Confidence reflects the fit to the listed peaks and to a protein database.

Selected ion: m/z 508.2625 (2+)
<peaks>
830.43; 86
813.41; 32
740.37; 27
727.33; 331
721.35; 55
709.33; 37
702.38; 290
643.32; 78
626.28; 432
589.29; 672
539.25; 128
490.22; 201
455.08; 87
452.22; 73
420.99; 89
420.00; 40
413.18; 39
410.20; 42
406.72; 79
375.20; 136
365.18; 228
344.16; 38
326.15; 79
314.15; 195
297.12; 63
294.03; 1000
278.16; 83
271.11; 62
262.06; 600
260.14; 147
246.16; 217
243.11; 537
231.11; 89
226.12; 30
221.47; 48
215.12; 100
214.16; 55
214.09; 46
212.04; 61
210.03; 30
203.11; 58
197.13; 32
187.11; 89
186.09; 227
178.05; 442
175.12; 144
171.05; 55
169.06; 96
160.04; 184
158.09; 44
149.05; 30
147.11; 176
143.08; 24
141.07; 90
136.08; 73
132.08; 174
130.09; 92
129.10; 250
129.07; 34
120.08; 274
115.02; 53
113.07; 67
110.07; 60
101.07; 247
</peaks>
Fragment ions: 175.12 = y1 +R | 246.16 = y2 +A | 375.20 = y3 +E | 490.22 = y4 +D | 589.29 = y5 +V | 702.38 = y6 +I | 830.43 = y7 +Q | 186.09 = b2 +AN | 314.15 = b3 +Q | 813.41 = y7-NH3 | 406.72 = y7-H2O++ | 169.06 = b2-NH3 | 297.12 = b3-NH3 | 410.20 = b4-NH3 | 158.09 = a2 | 101.07 = imm. Q
What it could be:
  ANQIVDEAR	secure
Mods: none
Molecular formula: C41H70N14O16
Backbone bonds with an ion: 7 of 8
Order not shown by the fragments: A1-N2

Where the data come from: For digestion, trypsin was used. The data come from Orbitrap Fusion. Note that fragments of known charge are reported as if singly charged.